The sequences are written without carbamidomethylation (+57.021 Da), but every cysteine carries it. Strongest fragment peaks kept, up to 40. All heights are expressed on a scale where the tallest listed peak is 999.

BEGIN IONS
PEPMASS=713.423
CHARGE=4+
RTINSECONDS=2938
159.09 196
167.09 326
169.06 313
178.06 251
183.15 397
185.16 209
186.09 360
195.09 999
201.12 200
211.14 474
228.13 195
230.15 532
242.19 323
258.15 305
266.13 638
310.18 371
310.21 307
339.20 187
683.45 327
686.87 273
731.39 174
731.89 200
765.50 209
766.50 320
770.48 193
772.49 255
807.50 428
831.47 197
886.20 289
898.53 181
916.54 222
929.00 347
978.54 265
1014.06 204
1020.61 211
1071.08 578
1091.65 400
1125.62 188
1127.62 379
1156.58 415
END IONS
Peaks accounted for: 167.09: a2; 195.09: b2; 228.13: internal-AVG; 266.13: b3; 310.18: y2; 807.50: y7; 886.20: y25+++; 1020.61: y9; 1091.65: y10
Match: GHAVGDIPGVRFKVVKVANVSLLALYK
Estimated probability: 0.60
Observed mass: 2849.663 Da

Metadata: Organism(s): Drosophila melanogaster. Sample details: material: ovary; genotype: transgenic Zucchini-TurboID; treatment: bait: Zucchini-TurboID; extract: streptavidin-enriched biotinylated peptides. Proteins were subjected to digestion with trypsin. Note that the data were acquired on Orbitrap Eclipse with HCD fragmentation.